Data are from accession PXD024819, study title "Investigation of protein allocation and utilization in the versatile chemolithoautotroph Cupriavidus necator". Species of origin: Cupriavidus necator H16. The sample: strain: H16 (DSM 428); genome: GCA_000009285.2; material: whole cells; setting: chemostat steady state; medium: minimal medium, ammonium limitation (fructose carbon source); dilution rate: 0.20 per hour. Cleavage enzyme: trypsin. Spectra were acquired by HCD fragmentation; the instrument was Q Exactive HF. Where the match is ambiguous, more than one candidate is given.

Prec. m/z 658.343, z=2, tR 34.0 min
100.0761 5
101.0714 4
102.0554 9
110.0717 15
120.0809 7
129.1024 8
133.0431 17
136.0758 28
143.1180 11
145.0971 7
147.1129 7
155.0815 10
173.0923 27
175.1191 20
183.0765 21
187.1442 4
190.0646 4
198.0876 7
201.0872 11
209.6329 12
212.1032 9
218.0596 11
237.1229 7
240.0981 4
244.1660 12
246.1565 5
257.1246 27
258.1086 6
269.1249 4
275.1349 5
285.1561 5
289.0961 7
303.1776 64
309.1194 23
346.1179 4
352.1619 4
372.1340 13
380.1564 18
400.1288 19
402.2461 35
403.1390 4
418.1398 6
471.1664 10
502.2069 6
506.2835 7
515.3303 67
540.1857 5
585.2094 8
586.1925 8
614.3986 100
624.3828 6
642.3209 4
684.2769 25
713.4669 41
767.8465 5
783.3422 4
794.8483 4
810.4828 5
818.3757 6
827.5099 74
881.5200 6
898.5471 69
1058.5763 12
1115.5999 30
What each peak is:
* 175.1191 = y(1)
* 246.1565 = y(2)
* 303.1776 = y(3)
* 402.2461 = y(4)
* 515.3303 = y(5)
* 614.3986 = y(6)
* 713.4669 = y(7)
* 827.5099 = y(8)
* 898.5471 = y(9)
* 1058.5763 = y(10)
* 1115.5999 = y(11)
* 201.0872 = b(2)
* 258.1086 = b(3)
* 418.1398 = b(4)
* 810.4828 = y(8)-NH3
* 881.5200 = y(9)-NH3
* 183.0765 = b(2)-H2O
* 240.0981 = b(3)-H2O
* 400.1288 = b(4)-H2O
* 471.1664 = b(5)-H2O
* 585.2094 = b(6)-H2O
* 586.1925 = b(6)-NH3
* 684.2769 = b(7)-H2O
* 783.3422 = b(8)-H2O
* 102.0554 = a(1)
* 173.0923 = a(2)
* 190.0646 = GC(cam)-CO internal
* 218.0596 = GC(cam) internal
* 285.1561 = ANV internal
* 289.0961 = AGC(cam) internal
* 346.1179 = C(cam)AN internal
* 403.1390 = GC(cam)AN internal
* 133.0431 = imm C(cam)
Proposed sequence: EAGC(cam)ANVVLVGAR
Certainty: 99%
Formula: C54H94N18O18S
Monoisotopic mass: 1314.6714 Da
Matched intensity: 72%
Backbone bonds with an ion: 11 of 12
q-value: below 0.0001
Species: Cupriavidus necator
Observed mass: 1314.671 Da
Order not shown by the fragments: E1-A2